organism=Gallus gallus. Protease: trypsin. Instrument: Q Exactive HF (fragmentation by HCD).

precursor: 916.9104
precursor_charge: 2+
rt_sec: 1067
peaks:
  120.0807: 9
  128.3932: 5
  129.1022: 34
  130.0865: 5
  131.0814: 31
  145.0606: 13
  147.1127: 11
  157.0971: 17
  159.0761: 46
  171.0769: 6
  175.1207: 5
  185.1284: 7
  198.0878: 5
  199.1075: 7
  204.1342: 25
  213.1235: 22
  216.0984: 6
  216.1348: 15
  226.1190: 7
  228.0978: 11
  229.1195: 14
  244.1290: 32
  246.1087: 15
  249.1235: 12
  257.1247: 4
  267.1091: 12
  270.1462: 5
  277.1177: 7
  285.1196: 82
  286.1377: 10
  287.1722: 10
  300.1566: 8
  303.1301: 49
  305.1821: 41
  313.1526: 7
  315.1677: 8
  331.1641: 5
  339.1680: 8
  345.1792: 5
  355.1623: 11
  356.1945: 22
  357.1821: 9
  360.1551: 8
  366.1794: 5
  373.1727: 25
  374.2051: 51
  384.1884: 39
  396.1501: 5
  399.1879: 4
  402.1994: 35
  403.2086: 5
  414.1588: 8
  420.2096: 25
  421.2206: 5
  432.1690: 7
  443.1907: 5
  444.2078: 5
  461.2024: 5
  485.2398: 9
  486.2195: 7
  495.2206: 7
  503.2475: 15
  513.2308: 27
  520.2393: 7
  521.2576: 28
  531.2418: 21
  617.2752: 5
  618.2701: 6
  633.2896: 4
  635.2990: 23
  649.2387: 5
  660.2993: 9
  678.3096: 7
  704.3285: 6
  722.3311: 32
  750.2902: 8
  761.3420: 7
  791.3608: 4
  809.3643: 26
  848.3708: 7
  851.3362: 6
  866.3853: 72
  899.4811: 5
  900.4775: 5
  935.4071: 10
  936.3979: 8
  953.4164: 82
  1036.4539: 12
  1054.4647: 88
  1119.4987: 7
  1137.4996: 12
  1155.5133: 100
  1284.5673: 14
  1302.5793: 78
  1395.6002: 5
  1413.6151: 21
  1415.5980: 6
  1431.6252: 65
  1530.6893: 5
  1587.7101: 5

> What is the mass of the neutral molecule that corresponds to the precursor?
Evaluating 2 × (m/z − 1.00728) gives 1831.806 Da.

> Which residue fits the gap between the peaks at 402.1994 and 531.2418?
The residue mass of glutamate (E) is 129.0426, which matches the gap of 129.0424.

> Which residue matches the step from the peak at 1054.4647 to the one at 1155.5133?
The distance between the peaks is 101.0486, which fits the residue mass of threonine (T), 101.0477.

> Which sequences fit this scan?
SASGVEFTTSGSSNTDTGK - very high

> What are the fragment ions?
imm. F at 120.0807, y1-H2O+ at 129.1022, y1-NH3+ at 130.0865, a2+ at 131.0814, int. SG at 145.0606, y1+ at 147.1127, int. GV at 157.0971, b2+ at 159.0761, int. NT-H2O at 198.0878, y2+ at 204.1342, int. NT at 216.0984, int. SGV-H2O at 226.1190, b3-H2O+ at 228.0978, int. VE at 229.1195, int. SGV at 244.1290, b3+ at 246.1087, int. FT at 249.1235, int. EF at 277.1177, b4-H2O+ at 285.1196, int. GVE at 286.1377, y3-H2O+ at 287.1722, b4+ at 303.1301, y3+ at 305.1821, int. ASGV at 315.1677, int. SGVE at 373.1727, a5+ at 374.2051, b5-H2O+ at 384.1884, b5+ at 402.1994, y4+ at 420.2096, y5-H2O+ at 503.2475, b6-H2O+ at 513.2308, y5+ at 521.2576, b6+ at 531.2418, y6-NH3+ at 618.2701, y6+ at 635.2990, b7-H2O+ at 660.2993, b7+ at 678.3096, y7+ at 722.3311, b8-H2O+ at 761.3420, y8-H2O+ at 791.3608, y8+ at 809.3643, y9-H2O+ at 848.3708, y9+ at 866.3853, y10-H2O+ at 935.4071, y10-NH3+ at 936.3979, y10+ at 953.4164, y11-H2O+ at 1036.4539, y11+ at 1054.4647, y12-H2O+ at 1137.4996, y12+ at 1155.5133, y13-H2O+ at 1284.5673, y13+ at 1302.5793, b15-H2O+ at 1395.6002, b15+ at 1413.6151, y14+ at 1431.6252, y15+ at 1530.6893, y16+ at 1587.7101

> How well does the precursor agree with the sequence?
The theoretical m/z is 916.9109, which gives an error of -0.5 ppm.

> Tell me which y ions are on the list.
y1, y2, y3, y4, y5, y6, y7, y8, y9, y10, y11, y12, y13, y14, y15 and y16.

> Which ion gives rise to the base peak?
m/z 1155.5133 is identified as y12+, representing the last 12 residues (TTSGSSNTDTGK), charge 1+.

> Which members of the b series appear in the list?
b2, b3, b4, b5, b6, b7 and b15.